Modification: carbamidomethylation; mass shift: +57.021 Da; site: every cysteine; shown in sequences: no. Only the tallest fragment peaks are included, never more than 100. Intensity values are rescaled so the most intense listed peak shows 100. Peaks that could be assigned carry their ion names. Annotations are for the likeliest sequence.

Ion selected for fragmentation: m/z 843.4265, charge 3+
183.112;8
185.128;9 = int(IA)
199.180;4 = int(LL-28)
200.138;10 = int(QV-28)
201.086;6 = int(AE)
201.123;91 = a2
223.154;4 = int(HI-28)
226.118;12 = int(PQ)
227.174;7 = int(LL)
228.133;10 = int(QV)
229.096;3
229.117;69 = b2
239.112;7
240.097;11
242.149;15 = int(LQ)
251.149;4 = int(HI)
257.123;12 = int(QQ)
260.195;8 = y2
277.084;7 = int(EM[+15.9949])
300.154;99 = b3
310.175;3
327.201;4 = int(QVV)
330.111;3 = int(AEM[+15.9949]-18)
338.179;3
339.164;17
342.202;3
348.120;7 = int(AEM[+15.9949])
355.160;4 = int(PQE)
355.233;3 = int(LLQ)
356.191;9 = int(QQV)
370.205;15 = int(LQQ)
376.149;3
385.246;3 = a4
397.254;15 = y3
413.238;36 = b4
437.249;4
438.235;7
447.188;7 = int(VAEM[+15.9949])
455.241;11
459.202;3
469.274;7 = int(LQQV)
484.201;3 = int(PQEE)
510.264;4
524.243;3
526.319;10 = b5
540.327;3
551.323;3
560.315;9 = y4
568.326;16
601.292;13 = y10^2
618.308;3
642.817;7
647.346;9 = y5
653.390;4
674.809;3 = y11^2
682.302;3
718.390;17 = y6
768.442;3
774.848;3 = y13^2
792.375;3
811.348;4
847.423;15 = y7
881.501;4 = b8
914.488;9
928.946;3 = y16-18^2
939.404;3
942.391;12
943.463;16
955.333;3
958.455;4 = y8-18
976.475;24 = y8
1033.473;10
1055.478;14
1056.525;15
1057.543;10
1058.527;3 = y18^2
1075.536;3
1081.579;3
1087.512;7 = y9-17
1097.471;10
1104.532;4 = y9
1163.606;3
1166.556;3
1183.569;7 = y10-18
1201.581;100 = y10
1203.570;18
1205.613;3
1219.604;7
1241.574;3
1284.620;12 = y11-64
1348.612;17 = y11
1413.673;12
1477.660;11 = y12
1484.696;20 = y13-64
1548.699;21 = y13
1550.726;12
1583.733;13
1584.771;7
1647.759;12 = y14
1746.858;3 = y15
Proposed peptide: DIALLQQVVAEM[+15.9949]PQEEASYHIK
Confidence: very strong
Elemental formula: C111H178N28O37S
Calculated mass: 2527.2628 Da
Precursor error: -2.0 ppm
Bonds covered: 18 of 21
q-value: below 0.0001
Observed mass: 2527.258 Da
Order taken from the database: D1-I2, I21-K22

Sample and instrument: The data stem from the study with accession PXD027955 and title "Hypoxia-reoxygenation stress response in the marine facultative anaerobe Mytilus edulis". Organism: Mytilus edulis. Sample conditions: material: digestive gland mitochondria; extract: phosphoprotein enrichment; treatment: normoxic control. The proteins had been digested by trypsin. Acquired on Q Exactive.